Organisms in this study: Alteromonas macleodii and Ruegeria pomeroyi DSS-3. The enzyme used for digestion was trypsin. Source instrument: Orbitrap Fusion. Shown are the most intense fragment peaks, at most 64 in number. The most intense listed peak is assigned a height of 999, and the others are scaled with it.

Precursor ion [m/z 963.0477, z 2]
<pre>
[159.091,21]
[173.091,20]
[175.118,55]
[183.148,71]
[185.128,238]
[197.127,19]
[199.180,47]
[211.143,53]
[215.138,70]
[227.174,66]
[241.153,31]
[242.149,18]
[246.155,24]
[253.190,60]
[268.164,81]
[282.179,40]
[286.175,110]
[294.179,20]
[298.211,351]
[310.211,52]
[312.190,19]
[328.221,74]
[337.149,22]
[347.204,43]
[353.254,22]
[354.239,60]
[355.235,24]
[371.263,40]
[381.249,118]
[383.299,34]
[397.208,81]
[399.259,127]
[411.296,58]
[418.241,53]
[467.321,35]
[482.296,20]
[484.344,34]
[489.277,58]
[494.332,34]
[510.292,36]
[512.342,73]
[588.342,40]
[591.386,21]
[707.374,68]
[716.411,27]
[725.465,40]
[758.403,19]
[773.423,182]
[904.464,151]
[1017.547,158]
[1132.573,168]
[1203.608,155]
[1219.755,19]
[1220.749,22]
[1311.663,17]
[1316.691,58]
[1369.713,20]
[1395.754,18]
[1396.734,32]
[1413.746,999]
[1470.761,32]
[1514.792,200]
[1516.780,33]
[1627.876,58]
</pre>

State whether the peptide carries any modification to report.
No.

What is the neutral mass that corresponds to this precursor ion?
It is 1924.081 Da, since (m/z − 1.00728) × 2 gives that value.

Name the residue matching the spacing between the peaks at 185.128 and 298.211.
Gap: 113.083 | Match: leucine or isoleucine (L/I) | Residue mass: 113.084

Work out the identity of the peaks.
- y1, 175.118
- y2, 246.155
- y3, 347.204
- y4, 418.241
- y5, 489.277
- y6, 588.342
- y8, 773.423
- y9, 904.464
- y10, 1017.547
- y11, 1132.573
- y12, 1203.608
- y13, 1316.691
- y14, 1413.746
- y14^2, 707.374
- y15, 1514.792
- y16, 1627.876
- b2, 185.128
- b3, 298.211
- b4, 411.296
- b5, 512.342
- b5-18, 494.332
- b6-18, 591.386
- a4, 383.299
- a5, 484.344
- int AT, 173.091
- int PL-28, 183.148
- int LT-18, 197.127
- int LL-28, 199.180
- int PL, 211.143
- int LT, 215.138
- int LL, 227.174
- int VAA, 242.149
- int PLA, 282.179
- int LTP-18, 294.179
- int LLT-18, 310.211
- int LTP, 312.190
- int LLT, 328.221
- int PLAD, 397.208
- int PLADL, 510.292

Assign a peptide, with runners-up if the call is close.
ALLLTPLADLMGQVAATAR
Reliability: near certain, 99%

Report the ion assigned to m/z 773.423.
m/z 773.423: y8, the last 8 residues (GQVAATAR), charge 1+.

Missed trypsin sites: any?
None.

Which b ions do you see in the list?
b2, b3, b4 and b5.